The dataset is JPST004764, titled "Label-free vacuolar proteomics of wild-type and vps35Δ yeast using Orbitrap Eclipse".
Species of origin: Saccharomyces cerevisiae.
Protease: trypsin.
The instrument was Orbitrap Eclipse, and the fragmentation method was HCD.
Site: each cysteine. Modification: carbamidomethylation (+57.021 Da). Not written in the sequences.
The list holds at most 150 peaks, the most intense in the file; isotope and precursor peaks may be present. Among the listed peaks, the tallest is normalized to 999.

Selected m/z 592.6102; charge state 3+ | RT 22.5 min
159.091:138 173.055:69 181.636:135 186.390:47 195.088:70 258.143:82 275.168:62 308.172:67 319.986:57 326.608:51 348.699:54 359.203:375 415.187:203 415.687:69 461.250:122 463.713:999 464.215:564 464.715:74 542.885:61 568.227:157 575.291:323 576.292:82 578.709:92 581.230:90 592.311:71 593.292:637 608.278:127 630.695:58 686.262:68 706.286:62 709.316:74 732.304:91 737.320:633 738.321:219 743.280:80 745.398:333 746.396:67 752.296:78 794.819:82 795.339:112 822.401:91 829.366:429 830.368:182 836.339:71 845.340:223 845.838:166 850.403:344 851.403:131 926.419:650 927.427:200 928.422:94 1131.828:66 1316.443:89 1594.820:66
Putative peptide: GHIGDQELPPEEDPSR
Confidence in the match: very strong
Formula: C74H114N22O29 | Error: -1.9 ppm | Share of listed intensity explained: 58% | Cleavages seen: 7 of 15 | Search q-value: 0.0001 | Species: Saccharomyces cerevisiae
Explained peaks: 359.203 -> y3; 829.366 -> y7; 415.187 -> y7++; 926.419 -> y8; 463.713 -> y8++; 195.088 -> b2; 308.172 -> b3; 608.278 -> b6; 737.320 -> b7; 850.403 -> b8; 709.316 -> b13++; 173.055 -> int. GD; 568.227 -> int. PPEED; 415.687 -> y7++ iso1; 464.215 -> y8++ iso1; 464.715 -> y8++ iso2; 738.321 -> b7 iso1; 830.368 -> y7 iso1; 851.403 -> b8 iso1; 927.427 -> y8 iso1